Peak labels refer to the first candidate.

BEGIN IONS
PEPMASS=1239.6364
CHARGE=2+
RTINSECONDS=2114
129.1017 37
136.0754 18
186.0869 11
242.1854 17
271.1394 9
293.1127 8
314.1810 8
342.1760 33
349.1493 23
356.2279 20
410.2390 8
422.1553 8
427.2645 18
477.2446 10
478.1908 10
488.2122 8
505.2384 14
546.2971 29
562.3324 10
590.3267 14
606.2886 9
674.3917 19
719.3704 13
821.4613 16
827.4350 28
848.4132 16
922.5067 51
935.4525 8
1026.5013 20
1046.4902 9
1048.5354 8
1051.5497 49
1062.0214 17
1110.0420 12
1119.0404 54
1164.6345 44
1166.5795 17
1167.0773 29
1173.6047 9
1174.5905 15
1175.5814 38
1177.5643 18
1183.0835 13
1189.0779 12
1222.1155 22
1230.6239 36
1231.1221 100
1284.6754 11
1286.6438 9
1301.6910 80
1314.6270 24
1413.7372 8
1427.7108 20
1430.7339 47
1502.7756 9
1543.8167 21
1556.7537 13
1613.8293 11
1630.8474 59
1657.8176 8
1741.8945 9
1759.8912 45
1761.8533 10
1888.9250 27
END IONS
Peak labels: y4 = 546.2971; y5 +K = 674.3917; y6 +F = 821.4613; y7 +T = 922.5067; y8 +E = 1051.5497; y9 +L = 1164.6345; y10 +H = 1301.6910; y11 +E = 1430.7339; y12 +L = 1543.8167; y13 +S = 1630.8474; y14 +E = 1759.8912; y15 +E = 1888.9250; y16^2 +Y = 1026.5013; y17^2 +A = 1062.0214; y18^2 +N = 1119.0404; y19^2 +K = 1183.0835; b2 +LK = 242.1854; b3 +N = 356.2279; b4 +A = 427.2645; b5 +Y = 590.3267; b6 +E = 719.3704; b7 +E = 848.4132; b9 +SL = 1048.5354; b10 +E = 1177.5643; b11 +H = 1314.6270; b12 +L = 1427.7108; b13 +E = 1556.7537; b19^2 = 1166.5795; y1-H2O = 129.1017; y10-NH3 = 1284.6754; y13-NH3 = 1613.8293; y14-H2O = 1741.8945; y18-H2O^2 = 1110.0420; b4-NH3 = 410.2390; a5 = 562.3324; precursor-H2O^2 = 1230.6239; precursor-NH3^2 = 1231.1221; int NA = 186.0869; int YE = 293.1127; int KNA = 314.1810; int NAY = 349.1493; int YEE = 422.1553; int KNAY = 477.2446; int NAYE = 478.1908; imm. Y = 136.0754; b19^2 M+1 = 1167.0773
First choice: LKNAYEESLEHLETFKRENK, probability 0.99
Modifications: none
Chemical formula: C109H172N30O36
Explained intensity: 82%
Bonds covered: 17 of 19
Precursor neutral mass: 2477.258 Da
Stretches of unproven order: R17-N19

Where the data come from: Taxonomy: Homo sapiens. Recorded for this sample: clinical group: histologically normal; time: fetal; material: heart; extract: basic reversed-phase peptide fractionation; method: basic reversed-phase fractionation, LTQ Orbitrap Elite; fraction: 03. Digestion enzyme: trypsin. Tandem mass spectra were obtained by HCD.